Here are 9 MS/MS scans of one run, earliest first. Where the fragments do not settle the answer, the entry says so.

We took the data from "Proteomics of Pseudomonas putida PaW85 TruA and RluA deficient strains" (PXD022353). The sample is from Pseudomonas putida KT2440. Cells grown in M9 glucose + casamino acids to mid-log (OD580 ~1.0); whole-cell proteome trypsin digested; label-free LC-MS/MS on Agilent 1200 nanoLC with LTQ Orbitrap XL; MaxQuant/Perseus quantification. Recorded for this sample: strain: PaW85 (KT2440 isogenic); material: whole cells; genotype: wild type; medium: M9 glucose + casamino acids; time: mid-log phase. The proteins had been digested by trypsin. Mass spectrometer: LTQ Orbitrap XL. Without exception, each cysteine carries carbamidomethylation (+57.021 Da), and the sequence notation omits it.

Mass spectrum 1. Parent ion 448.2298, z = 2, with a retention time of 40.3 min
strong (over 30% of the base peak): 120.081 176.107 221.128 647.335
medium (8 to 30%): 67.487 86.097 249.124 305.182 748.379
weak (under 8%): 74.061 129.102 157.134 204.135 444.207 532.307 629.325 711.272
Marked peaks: 120.081 (imm(F)), 647.335 (y7), 221.128 (a2), 305.182 (y3), 748.379 (y8), 249.124 (b2), 532.307 (y6), 129.102 (y1-H2O), 204.135 (y2), 74.061 (imm(T)), 629.325 (y7-H2O)
Best match: FTN[Deamidated]GAVTGK, probability 99%

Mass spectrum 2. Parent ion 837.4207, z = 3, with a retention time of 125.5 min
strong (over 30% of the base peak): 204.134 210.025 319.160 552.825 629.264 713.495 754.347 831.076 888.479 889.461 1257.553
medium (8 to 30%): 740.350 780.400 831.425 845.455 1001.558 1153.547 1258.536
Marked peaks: 888.479 (y9), 319.160 (y3), 204.134 (y2), 754.347 (b13²⁺), 831.076 (p-NH3³⁺), 1001.558 (y10)
Best match: ANGFIRECHGDIHLGNATLIDGK at M+2, probability 60%; alternatively something unlisted, probability 40%

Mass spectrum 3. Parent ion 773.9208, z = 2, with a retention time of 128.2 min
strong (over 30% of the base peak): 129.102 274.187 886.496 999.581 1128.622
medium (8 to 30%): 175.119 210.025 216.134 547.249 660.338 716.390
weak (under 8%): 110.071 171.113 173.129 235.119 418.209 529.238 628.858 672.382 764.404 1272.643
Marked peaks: 274.187 (y2), 886.496 (y8), 999.581 (y9), 1128.622 (y10), 216.134 (SK internal), 547.249 (b5), 660.338 (b6), 716.390 (y6), 175.119 (y1), 1272.643 (b12), 628.858 (y11²⁺), 418.209 (b4), 529.238 (b5-H2O), 171.113 (LG internal), 672.382 (y12²⁺), 764.404 (p-H2O²⁺)
Best match: MASKELGIEVVDVR at M+1, probability 98%

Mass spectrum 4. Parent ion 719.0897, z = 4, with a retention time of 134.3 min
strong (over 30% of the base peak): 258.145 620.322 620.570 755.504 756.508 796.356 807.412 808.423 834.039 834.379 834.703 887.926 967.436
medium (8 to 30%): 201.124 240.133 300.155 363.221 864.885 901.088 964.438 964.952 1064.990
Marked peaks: 834.379 (y23³⁺ isotope), 796.356 (y14²⁺), 834.039 (y23³⁺), 967.436 (y8), 258.145 (b3), 240.133 (b3-H2O), 964.438 (y17²⁺), 864.885 (y15²⁺)
Best match: AVSLGDAESLAQHPASMTHSSYTPQER at M+3, probability 60%; alternatively something unlisted, probability 40%

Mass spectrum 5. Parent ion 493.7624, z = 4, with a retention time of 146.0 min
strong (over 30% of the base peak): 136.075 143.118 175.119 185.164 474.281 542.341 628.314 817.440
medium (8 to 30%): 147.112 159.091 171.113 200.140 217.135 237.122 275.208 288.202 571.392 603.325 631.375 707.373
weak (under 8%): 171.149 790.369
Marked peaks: 628.314 (b11²⁺), 474.281 (y3), 175.119 (y1), 159.091 (imm(W)), 288.202 (y2), 603.325 (y4), 707.373 (y11²⁺)
Best match: SDNIKVTRPEDLEWLR at M+1, probability 65%; alternatively SDNLKVTRPEDLEWLR at M+1, probability 25%

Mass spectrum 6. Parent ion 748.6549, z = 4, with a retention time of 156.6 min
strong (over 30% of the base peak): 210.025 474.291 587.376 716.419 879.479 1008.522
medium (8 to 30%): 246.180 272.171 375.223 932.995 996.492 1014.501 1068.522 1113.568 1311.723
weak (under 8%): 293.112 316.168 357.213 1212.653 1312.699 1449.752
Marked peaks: 879.479 (y7), 1008.522 (y8), 716.419 (y6), 587.376 (y5), 474.291 (y4), 246.180 (y2), 932.995 (b19-H2O²⁺), 1014.501 (b10), 1113.568 (b11), 375.223 (y3), 1311.723 (b13), 996.492 (b10-H2O), 357.213 (y3-H2O), 293.112 (EY internal), 1449.752 (y13), 1212.653 (b12)
Best match: AIIGKEEGDTVVVKTPSGTVEYEIVEVK at M+2, probability 90%

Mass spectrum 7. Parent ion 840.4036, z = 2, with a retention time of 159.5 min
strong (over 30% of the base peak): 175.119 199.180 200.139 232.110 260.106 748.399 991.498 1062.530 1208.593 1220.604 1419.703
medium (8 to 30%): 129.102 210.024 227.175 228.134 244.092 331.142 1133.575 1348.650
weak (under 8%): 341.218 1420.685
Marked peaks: 232.110 (a2), 748.399 (y6), 991.498 (y8), 260.106 (b2), 1062.530 (y9), 1220.604 (y11), 1419.703 (y13), 175.119 (y1), 1133.575 (y10), 331.142 (b3), 1348.650 (y12)
Best match: CVAQSAAGWPAYLER at M+1, probability 99%

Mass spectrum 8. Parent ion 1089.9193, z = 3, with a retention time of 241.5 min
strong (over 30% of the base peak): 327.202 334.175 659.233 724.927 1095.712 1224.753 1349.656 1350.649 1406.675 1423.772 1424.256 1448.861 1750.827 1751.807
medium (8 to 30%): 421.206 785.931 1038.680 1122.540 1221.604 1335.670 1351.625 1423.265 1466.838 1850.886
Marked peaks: 724.927 (y13-H2O²⁺), 1423.772 (y25²⁺ isotope), 1095.712 (y10), 1224.753 (y11), 334.175 (b3), 1448.861 (y13-H2O), 1423.265 (y25²⁺), 1038.680 (y9), 421.206 (b4)
Best match: GYLSPYFVNKPDTM[Oxidation]VAELEGPLLLLVDKK at M+2, probability 60%; alternatively something unlisted, probability 40%

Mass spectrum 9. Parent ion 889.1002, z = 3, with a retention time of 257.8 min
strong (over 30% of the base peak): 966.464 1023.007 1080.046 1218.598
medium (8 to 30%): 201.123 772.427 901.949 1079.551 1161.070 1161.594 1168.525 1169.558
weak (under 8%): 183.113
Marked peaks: 1023.007 (y16²⁺), 1080.046 (y17²⁺ isotope), 966.464 (y15²⁺), 1218.598 (y19²⁺), 901.949 (y14²⁺), 1079.551 (y17²⁺), 201.123 (a2), 1161.070 (y18²⁺)
Best match: EVDYLLEEEWAEQTADIIWRR at M+1, probability 90%